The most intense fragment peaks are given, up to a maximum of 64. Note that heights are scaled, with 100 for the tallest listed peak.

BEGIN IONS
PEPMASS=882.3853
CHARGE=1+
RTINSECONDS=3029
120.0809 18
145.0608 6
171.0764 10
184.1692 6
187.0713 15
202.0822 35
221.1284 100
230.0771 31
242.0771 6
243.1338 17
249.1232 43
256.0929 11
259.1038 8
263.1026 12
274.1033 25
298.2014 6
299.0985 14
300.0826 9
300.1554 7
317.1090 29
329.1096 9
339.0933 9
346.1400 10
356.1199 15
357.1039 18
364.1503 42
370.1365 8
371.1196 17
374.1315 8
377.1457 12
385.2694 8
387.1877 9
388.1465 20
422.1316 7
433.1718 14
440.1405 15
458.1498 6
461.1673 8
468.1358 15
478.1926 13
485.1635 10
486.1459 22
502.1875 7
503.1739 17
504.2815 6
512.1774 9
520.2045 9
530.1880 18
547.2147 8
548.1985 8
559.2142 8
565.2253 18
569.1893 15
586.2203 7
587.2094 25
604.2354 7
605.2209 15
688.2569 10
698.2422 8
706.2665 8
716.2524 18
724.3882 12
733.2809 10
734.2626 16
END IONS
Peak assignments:
249.1232,b2
364.1503,b3
478.1926,b4
565.2253,b5
243.1338,y2-H2O
300.1554,y3-H2O
387.1877,y4-H2O
461.1673,b4-NH3
547.2147,b5-H2O
548.1985,b5-NH3
604.2354,b6-H2O
605.2209,b6-NH3
733.2809,b7-H2O
734.2626,b7-NH3
221.1284,a2
256.0929,internal SGE-H2O
259.1038,internal NSG
274.1033,internal SGE
299.0985,internal DNS-H2O
317.1090,internal DNS
374.1315,internal DNSG
377.1457,internal FDN
388.1465,internal NSGE
120.0809,imm. F
Leading candidate: TFDNSGEL
Conf.: 0.99
PTMs: none
Formula: C37H55N9O16
Theoretical neutral mass: 881.3767 Da
Mass error: +1.5 ppm
Bond coverage: 4 of 7
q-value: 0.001
Source protein: Endonuclease domain-containing 1 protein (ENDOD1, O94919)
Residues the ladder does not order: T1-F2, G6-L8

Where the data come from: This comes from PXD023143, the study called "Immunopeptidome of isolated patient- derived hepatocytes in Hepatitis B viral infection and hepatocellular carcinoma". The sample was obtained from Homo sapiens. Experimental condition: extract: HLA-I bound peptides (immunoprecipitation). Peptides analyzed as is, no protease digest. Fragmentation by HCD; spectra measured on Orbitrap Fusion Lumos.